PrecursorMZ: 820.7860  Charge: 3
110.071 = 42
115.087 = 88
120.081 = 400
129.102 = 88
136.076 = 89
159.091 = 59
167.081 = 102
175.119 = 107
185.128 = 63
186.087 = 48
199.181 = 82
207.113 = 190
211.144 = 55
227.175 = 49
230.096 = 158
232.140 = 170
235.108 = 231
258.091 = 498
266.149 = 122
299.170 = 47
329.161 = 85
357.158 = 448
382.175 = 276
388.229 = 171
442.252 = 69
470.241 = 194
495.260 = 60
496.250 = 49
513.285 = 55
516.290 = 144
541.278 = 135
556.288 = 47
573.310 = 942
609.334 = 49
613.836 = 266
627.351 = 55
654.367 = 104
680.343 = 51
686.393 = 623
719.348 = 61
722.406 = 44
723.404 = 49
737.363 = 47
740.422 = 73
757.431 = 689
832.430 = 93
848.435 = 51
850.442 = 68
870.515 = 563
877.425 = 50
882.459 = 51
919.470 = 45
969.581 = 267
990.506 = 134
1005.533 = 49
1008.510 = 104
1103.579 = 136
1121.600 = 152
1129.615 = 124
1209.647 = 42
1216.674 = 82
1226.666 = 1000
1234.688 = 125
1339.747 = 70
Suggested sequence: SFFLGQGLSALLPC[Carbamidomethyl]VLALGQGVGR - 0.99
Formula: C112H182N30O30S
Theoretical neutral mass: 2459.3359 Da
Error: +0.1 ppm
Intensity explained: 88%
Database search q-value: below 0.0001
Source protein: Solute carrier family 52, riboflavin transporter, member 2 (Slc52a2, Q9D8F3)
Location: 146-169
Organism: Mus musculus
Observed mass: 2459.336 Da
Order taken from the database: S1-F2, G5-Q6, S9-A10, G21-V22
Explained peaks: y1 at 175.119, y2 at 232.140, y4 at 388.229, y5 at 516.290, y6 at 573.310, y7 at 686.393, y8 at 757.431, y9 at 870.515, y10 at 969.581, y11 at 1129.615, y12 at 1226.666, y12(2+) at 613.836, y13 at 1339.747, b2 at 235.108, b3 at 382.175, b4 at 495.260, b6 at 680.343, b7 at 737.363, b8 at 850.442, b10 at 1008.510, b11 at 1121.600, b12 at 1234.688, y6-NH3 at 556.288, y12-NH3 at 1209.647, b7-H2O at 719.348, b8-H2O at 832.430, b9-H2O at 919.470, b10-H2O at 990.506, b11-H2O at 1103.579, b12-H2O at 1216.674, a2 at 207.113, internal AL at 185.128, internal GQ at 186.087, internal LL-CO at 199.181, internal LP at 211.144, internal LL at 227.175, internal PC[Carbamidomethyl]-CO at 230.096, internal PC[Carbamidomethyl] at 258.091, internal LGQ at 299.170, internal PC[Carbamidomethyl]V at 357.158, internal LPC[Carbamidomethyl]V at 470.241, internal PC[Carbamidomethyl]VLA at 541.278, internal PC[Carbamidomethyl]VLAL at 654.367, imm. F at 120.081

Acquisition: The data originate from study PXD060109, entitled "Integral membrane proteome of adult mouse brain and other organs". Species of origin: Mus musculus. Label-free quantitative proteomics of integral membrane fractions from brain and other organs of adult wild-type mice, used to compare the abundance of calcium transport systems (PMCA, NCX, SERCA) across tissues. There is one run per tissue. Experimental condition: genotype: wild type; material: kidney; extract: integral membrane fraction (carbonate-extracted); time: adult. The protein sample was treated with trypsin for digestion.